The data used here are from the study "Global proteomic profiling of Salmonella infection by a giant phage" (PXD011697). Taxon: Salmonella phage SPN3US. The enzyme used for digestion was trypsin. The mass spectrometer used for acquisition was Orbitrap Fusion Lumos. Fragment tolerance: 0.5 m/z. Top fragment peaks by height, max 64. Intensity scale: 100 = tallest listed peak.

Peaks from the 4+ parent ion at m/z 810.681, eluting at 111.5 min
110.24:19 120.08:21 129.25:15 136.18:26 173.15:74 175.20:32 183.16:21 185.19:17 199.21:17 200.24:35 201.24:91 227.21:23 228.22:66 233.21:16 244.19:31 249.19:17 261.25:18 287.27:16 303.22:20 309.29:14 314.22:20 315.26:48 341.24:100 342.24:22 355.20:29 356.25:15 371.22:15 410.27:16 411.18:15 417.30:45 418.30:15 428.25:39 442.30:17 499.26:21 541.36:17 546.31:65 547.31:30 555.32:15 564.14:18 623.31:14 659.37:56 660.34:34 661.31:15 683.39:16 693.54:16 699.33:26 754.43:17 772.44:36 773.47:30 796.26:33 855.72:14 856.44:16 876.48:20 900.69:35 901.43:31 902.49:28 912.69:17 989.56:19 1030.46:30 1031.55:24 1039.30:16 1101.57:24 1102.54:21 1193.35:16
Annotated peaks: 341.24 y3+, 201.24 b2+, 173.15 a2+, 428.25 b4+, 900.69 y25+++, 244.19 y2+, 136.18 immonium Y, 699.33 b13++ or y13++, 227.21 y2-NH3+, 183.16 b2-H2O+, 120.08 immonium F, 499.26 y5+, 876.48 y8+, 314.22 b3+, 989.56 y9+, 110.24 immonium H, 442.30 y4+, 541.36 b5+, 410.27 b4-H2O+, 1039.30 y19++, 1193.35 y22++
Best candidate: TVINIPGC[Carbamidomethyl]PPNPHNFLATVAHIITYGTPPK, probability 99%
Modified residues: carbamidomethylation on C8; Calculated mass: 3238.6961 Da; Share of listed intensity explained: 38%; Bonds covered: 12 of 29; Neutral mass: 3238.695 Da; Order taken from the database: T1-V2, P6-C8, P9-N11, P12-H21, I23-Y25, P29-K30